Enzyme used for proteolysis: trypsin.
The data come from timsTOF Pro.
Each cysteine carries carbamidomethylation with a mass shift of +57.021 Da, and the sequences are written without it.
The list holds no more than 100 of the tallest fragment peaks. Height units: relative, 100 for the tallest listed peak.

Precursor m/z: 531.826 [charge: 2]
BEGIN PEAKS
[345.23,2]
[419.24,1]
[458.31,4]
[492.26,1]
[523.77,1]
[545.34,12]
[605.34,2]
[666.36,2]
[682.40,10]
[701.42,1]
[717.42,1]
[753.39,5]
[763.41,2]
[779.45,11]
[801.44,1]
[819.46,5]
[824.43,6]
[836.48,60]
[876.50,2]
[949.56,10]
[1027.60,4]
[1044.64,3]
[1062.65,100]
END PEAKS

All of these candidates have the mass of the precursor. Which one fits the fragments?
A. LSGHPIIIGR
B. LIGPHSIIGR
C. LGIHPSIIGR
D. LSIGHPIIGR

LIGPHSIIGR, option B. Matched fragment ions of the b and y series: 5 for A, 8 for B, 6 for C and 4 for D.

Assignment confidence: firm, 99%
Identified fragments:
345.23  y3
458.31  y4
545.34  y5
605.34  b6
682.40  y6
779.45  y7
819.46  y8-NH3
836.48  y8
949.56  y9
1062.65  prec